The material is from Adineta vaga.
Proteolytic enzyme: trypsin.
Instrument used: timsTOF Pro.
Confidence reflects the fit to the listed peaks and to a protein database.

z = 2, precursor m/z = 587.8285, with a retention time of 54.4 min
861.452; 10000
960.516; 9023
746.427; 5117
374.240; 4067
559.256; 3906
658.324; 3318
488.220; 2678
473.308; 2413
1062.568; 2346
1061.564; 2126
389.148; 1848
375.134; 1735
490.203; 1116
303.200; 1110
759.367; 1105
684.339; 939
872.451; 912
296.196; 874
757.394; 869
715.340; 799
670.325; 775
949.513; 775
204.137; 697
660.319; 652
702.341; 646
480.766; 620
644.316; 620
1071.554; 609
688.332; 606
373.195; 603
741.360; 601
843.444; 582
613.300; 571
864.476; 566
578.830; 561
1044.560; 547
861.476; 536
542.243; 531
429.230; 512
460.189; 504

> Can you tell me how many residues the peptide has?
Number of residues: 11.

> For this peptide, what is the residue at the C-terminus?
That is lysine (K).

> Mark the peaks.
y2 +GK at 204.137, y3 +V at 303.200, y4 +A at 374.240, y5 +V at 473.308, y7 +C[+57.0215]L at 746.427, y8 +D at 861.452, y9 +V at 960.516, y9^2 at 480.766, y10 +T at 1061.564, b4 at 429.230, b6 +C[+57.0215]L at 702.341, b8 +VA at 872.451, y8-H2O at 843.444, y10-NH3 at 1044.560, b3-H2O at 296.196, b6-H2O at 684.339, precursor-H2O^2 at 578.830, int VDC[+57.0215] at 375.134, int DC[+57.0215]L at 389.148, int VDC[+57.0215]L at 488.220, y10 13C at 1062.568

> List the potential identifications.
LTVDC[+57.0215]LVAVGK (99%)

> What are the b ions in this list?
b4, b6 and b8.

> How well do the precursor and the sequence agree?
Taking 587.8286 as the calculated m/z, the error equals -0.3 ppm.